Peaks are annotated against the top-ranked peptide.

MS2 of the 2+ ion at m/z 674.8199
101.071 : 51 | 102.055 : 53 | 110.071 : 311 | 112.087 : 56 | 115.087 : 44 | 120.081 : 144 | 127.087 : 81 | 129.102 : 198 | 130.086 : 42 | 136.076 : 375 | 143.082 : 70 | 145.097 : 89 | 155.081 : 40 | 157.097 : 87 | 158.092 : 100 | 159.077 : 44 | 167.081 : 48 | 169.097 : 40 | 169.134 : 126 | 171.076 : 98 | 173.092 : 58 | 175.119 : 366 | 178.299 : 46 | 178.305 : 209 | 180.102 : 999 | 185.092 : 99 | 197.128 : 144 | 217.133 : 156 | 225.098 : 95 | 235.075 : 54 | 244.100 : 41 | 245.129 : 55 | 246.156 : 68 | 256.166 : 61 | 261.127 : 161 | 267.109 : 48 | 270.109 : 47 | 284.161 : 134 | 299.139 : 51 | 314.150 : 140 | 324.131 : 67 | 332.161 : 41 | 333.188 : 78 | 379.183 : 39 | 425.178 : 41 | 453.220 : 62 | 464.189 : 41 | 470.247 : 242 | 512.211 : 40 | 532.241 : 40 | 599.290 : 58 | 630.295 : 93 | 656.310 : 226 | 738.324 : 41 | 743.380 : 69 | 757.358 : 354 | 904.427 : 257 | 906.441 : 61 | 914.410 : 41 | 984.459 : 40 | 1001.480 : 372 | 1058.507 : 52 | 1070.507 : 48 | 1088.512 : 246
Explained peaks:
102.06 E immonium
110.07 H immonium
112.09 R-NH3 immonium
120.08 F immonium
157.10 internal SP-CO
158.09 y1-NH3
159.08 internal TG
167.08 internal SP-H2O
175.12 y1
185.09 internal SP
197.13 b2-CH4SO
217.13 internal PF-CO
225.10 internal HS
235.08 internal M[Oxidation]S
245.13 internal PF
246.16 y2
261.13 b2
267.11 internal EH
284.16 b3-CH4SO
314.15 internal SPF-H2O
324.13 internal GEH
332.16 internal SPF
333.19 y3
379.18 y7 2+
425.18 internal TGEH
453.22 y4-NH3
470.25 y4
532.24 internal PFTGE
599.29 y5
656.31 y6
757.36 y7
904.43 y8
984.46 y9-NH3
1001.48 y9
1070.51 y10-H2O
1088.51 y10
Putative peptide: LM[Oxidation]SPFTGEHSAR
Conf.: 0.99
Modifications: oxidation on M2 | Calculated mass: 1347.6241 Da | Precursor error: +0.8 ppm | Matched intensity: 59% | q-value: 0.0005 | Measured neutral mass: 1347.625 Da

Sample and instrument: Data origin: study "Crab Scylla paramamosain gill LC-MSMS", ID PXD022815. The sample comes from Scylla paramamosain. Proteins were subjected to digestion with trypsin. Peptides were fragmented with HCD and the spectra were recorded on Orbitrap Fusion Lumos.